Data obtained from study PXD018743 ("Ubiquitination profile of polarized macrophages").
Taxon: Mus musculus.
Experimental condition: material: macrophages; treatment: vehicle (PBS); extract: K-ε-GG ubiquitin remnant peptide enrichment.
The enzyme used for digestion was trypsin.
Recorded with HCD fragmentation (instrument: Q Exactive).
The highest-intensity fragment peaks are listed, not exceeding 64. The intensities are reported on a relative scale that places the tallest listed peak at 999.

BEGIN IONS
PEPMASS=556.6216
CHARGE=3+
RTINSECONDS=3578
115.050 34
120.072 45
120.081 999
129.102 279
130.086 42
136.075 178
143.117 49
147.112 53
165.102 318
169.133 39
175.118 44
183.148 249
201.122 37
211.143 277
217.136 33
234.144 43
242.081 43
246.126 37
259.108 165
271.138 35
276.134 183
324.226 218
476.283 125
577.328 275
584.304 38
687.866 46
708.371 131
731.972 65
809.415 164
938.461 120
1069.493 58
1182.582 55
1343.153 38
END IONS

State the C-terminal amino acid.
K (lysine).

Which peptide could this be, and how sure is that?
FQPLLMETMTK[GG]SK (99%)

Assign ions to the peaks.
[(147.112, "y1+"), (234.144, "y2+"), (476.283, "y3+"), (577.328, "y4+"), (708.371, "y5+"), (809.415, "y6+"), (938.461, "y7+"), (1069.493, "y8+"), (1182.582, "y9+"), (276.134, "b2+"), (129.102, "y1-H2O+"), (130.086, "y1-NH3+"), (687.866, "y11-H2O++"), (259.108, "b2-NH3+"), (183.148, "internal-PL-CO"), (211.143, "internal-PL"), (324.226, "internal-PLL"), (120.081, "imm F")]

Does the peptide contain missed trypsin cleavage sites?
No site was missed.

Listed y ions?
y1, y2, y3, y4, y5, y6, y7, y8 and y9.

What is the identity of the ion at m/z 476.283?
Ion y3+ is the peak at m/z 476.283: the last 3 residues (KSK), charge 1+.